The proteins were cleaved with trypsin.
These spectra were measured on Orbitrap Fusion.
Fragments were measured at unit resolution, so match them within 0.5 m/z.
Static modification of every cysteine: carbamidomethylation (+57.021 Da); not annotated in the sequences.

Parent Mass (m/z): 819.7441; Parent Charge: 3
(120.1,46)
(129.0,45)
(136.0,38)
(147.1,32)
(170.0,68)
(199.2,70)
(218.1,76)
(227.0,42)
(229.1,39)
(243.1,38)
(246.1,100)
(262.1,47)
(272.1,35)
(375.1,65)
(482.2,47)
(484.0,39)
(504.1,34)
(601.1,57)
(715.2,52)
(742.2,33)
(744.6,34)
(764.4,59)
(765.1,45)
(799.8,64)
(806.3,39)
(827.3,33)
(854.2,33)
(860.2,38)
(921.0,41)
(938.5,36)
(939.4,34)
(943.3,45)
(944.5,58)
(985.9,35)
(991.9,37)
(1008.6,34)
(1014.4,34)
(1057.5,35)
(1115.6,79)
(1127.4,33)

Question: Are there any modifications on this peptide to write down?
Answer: Negative.

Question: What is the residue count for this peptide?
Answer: Residues: 22.

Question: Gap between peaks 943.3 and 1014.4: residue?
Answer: A residue mass of 71.0, that of alanine (A), matches the observed gap of 71.1.

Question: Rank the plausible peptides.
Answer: NMEIEEIAVTTVLAHMANIDSR
Confidence: 99%

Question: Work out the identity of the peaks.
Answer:
ion	m/z
a2	218.1
b2	246.1
y2	262.1
b3	375.1
y13++	715.2
y14++	764.4
y15++	799.8
y7	806.3
y17++	921.0
y8	943.3
y18++	985.9
y9	1014.4
y10	1127.4

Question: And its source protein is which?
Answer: RNA-directed DNA polymerase (polyprotein, Q24310, Drosophila melanogaster), residues 140 to 161.